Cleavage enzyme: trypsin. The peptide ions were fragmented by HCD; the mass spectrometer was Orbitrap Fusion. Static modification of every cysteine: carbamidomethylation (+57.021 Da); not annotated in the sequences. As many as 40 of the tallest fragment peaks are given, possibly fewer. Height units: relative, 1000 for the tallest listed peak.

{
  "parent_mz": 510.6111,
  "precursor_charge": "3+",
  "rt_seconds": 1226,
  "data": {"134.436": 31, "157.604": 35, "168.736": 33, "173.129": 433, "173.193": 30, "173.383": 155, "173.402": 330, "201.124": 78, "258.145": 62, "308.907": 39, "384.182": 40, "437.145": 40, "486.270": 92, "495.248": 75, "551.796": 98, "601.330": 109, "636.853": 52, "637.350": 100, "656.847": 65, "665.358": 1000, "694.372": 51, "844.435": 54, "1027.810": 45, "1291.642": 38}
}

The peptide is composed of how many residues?
Length: 16 residues.

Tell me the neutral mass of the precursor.
Taking the proton mass 1.00728 off the m/z and then multiplying by 3 gives 1528.811 Da.

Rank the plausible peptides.
1) SLGAVLSAHHAPGNAK (almost certain, 99%)

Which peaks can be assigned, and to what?
173.129 a2+
201.124 b2+
258.145 b3+
486.270 y5+
495.248 y10++
551.796 y11++
601.330 y12++
636.853 y13++
656.847 b14++
665.358 y14++
694.372 y7+

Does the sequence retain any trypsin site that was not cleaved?
It has none.

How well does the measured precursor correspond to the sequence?
The m/z should be 510.6110 in theory, so the error is +0.3 ppm.

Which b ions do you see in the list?
b2, b3 and b14.

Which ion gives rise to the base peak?
The m/z 665.358 peak is y14++, meaning the last 14 residues (GAVLSAHHAPGNAK), charge 2+.